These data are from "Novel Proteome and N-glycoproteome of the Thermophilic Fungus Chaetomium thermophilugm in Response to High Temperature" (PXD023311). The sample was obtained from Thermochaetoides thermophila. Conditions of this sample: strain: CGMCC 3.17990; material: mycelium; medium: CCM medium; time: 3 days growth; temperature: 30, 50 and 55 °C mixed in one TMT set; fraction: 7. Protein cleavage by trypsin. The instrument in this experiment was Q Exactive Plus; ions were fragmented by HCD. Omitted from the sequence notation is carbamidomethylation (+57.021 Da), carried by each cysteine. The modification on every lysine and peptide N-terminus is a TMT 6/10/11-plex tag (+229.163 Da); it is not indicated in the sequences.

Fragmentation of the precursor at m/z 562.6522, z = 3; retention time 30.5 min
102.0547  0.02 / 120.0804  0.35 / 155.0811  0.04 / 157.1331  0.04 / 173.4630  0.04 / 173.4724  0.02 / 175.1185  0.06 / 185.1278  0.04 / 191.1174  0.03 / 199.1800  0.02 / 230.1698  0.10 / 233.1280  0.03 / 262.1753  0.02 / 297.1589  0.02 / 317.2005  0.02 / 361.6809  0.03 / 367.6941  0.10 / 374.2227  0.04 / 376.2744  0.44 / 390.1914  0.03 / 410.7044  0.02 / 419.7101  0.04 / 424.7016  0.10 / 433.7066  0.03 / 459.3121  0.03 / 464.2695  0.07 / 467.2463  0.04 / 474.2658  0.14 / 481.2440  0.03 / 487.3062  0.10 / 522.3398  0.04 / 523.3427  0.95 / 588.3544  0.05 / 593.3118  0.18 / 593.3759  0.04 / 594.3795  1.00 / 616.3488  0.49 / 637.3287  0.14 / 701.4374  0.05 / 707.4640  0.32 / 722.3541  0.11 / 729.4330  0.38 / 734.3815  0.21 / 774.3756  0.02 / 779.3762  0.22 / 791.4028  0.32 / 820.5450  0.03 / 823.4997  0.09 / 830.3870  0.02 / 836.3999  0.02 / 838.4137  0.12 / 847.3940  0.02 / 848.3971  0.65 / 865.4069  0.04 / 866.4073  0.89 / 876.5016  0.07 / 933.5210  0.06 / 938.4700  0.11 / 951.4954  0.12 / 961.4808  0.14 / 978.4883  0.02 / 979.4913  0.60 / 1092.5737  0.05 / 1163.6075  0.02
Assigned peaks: [(594.3795, "y3"), (523.3427, "y2"), (866.4073, "b6"), (848.3971, "b6-H2O"), (979.4913, "b7"), (376.2744, "y1"), (120.0804, "Imm-F"), (707.4640, "y4"), (779.3762, "b5"), (593.3118, "b3"), (961.4808, "b7-H2O"), (838.4137, "a6"), (951.4954, "a7"), (722.3541, "b4"), (230.1698, "intact tag"), (464.2695, "b2"), (1092.5737, "b8"), (157.1331, "internal LA-CO"), (185.1278, "internal LA"), (820.5450, "y5"), (262.1753, "y2²⁺"), (102.0547, "Imm-E"), (1163.6075, "b9"), (317.2005, "b1")]
ID: SFEEGSLLAFK
Estimated confidence: secure, 99%
Other candidates: none close
Mods: only the fixed ones
Calculated mass: 1684.9442 Da
Backbone bonds with an ion: 10 of 10
Taxon: Chaetomium thermophilum